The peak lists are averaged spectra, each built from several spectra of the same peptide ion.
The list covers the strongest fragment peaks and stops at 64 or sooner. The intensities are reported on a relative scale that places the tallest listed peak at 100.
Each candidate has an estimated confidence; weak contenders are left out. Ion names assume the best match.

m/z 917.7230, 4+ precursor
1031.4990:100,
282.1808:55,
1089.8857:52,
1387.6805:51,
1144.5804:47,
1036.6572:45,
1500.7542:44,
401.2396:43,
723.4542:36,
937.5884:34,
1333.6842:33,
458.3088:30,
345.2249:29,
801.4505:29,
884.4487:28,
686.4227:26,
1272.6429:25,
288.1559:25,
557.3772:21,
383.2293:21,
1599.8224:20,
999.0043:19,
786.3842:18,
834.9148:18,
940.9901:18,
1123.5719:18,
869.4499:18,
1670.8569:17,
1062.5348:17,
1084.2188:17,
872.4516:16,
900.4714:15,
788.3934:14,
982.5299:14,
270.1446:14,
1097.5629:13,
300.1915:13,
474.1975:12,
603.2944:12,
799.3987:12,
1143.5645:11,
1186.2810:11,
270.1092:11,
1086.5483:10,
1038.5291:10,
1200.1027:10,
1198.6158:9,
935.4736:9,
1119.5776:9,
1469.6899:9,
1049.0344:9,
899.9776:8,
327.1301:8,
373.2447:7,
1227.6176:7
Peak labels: 270.1092: internal-PGN[Deamidated]; 270.1446: internal-SVT-H2O; 282.1808: b3-H2O+; 288.1559: internal-SVT; 300.1915: b3+; 327.1301: internal-PGN[Deamidated]G; 345.2249: y3+; 373.2447: a4+; 383.2293: b4-H2O+; 401.2396: b4+; 458.3088: y4+; 474.1975: internal-PGN[Deamidated]GF; 557.3772: y5+; 686.4227: y6+; 801.4505: y7+; 869.4499: b17-NH3++; 899.9776: y16++; 900.4714: y16++ isotope; 935.4736: b18++; 1031.4990: y9+; 1038.5291: y28+++; 1089.8857: y30+++; 1123.5719: y31+++; 1143.5645: y20++; 1144.5804: y10+; 1198.6158: b23++; 1200.1027: y21++; 1272.6429: y11+; 1333.6842: y24++; 1387.6805: y12+; 1500.7542: y13+; 1599.8224: y14+; 1670.8569: y15+
Candidate sequences:
1) ISVTPGN[Deamidated]GFKPAVIDEQDKAVIDQLDDDEVLGLR (99%)
PTMs: deamidation on N7
Chemical formula: C160H259N41O57
Cleavages seen: 19 of 33
Order not shown by the fragments: I1-V3, P5-G6, N7-K10, P11-V13, D15-D18, G32-R34

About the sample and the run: The sample was prepared from Escherichia coli. Which fragmentation method? HCD.